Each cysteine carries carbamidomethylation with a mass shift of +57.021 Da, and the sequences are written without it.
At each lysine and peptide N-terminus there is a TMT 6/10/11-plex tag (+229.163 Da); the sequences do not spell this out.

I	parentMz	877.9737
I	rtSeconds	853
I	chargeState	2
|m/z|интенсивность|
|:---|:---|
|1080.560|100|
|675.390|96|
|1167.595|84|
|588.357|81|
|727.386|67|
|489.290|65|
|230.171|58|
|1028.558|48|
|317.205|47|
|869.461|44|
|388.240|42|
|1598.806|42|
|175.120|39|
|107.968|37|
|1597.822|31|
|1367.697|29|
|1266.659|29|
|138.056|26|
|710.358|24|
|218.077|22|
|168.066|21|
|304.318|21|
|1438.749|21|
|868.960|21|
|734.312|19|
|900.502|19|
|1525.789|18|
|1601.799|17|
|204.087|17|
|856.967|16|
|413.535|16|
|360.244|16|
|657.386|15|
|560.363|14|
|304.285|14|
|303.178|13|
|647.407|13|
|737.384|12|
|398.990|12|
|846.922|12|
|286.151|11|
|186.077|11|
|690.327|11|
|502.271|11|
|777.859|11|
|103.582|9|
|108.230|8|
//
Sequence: SATVSPQQPQAQQR
Confidence: firm, 99%
Could also be: none in contention
Monoisotopic mass: 1753.9274 Da
Share of listed intensity explained: 70%
Cleavages seen: 10 of 13
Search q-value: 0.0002
Assignments: 175.120 -> y1, 230.171 -> intact tag, 286.151 -> y2-NH3, 303.178 -> y2, 317.205 -> b1, 360.244 -> a2, 388.240 -> b2, 489.290 -> b3, 502.271 -> y4, 560.363 -> a4, 588.357 -> b4, 657.386 -> b5-H2O, 675.390 -> b5, 710.358 -> y6-NH3, 727.386 -> y6, 868.960 -> precursor-H2O++, 869.461 -> precursor-NH3++, 900.502 -> b7, 1028.558 -> b8, 1080.560 -> y9, 1167.595 -> y10, 1266.659 -> y11, 1367.697 -> y12, 1438.749 -> y13

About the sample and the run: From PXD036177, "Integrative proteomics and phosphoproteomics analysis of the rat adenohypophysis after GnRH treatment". The sample is from Rattus norvegicus. Sample conditions: material: adenohypophysis; multiplexed conditions: negative control and GnRH (gonadorelin) treated. Cleavage enzyme: trypsin. Acquired on Q Exactive HF with HCD.